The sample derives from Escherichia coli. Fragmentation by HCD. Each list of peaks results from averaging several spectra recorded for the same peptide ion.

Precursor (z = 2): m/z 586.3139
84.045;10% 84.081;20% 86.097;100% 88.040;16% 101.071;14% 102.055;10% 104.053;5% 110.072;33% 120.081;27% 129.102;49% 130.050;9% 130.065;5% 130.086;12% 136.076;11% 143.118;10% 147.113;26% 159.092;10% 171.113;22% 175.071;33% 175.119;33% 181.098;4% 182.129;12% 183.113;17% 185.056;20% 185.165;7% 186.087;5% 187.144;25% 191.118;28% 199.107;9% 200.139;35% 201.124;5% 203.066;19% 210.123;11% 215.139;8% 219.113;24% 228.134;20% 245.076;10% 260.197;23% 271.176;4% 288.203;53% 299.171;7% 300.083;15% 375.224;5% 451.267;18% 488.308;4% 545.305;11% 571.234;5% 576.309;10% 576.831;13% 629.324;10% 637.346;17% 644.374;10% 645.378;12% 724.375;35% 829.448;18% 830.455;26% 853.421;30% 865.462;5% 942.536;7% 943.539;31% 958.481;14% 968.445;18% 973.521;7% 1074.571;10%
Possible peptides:
  PTEQDIIDLK (firm)
Mods: none | Explained intensity: 30% | Cleavages seen: 7 of 9 | Source protein: Catalase-peroxidase (katG, P13029) | Protein positions: 445-454 | Organism: Escherichia coli | Order taken from the database: E3-D5
Assignments: 84.045 [immonium E-H2O] | 84.081 [immonium K-NH3] | 86.097 [immonium L/I] | 88.040 [immonium D] | 101.071 [immonium Q] | 102.055 [immonium E] | 129.102 [y1-H2O] | 130.086 [y1-NH3] | 147.113 [y1] | 171.113 [a2] | 181.098 [b2-H2O] | 199.107 [b2] | 260.197 [y2] | 375.224 [y3] | 488.308 [y4] | 571.234 [b5] | 973.521 [y8] | 1074.571 [y9]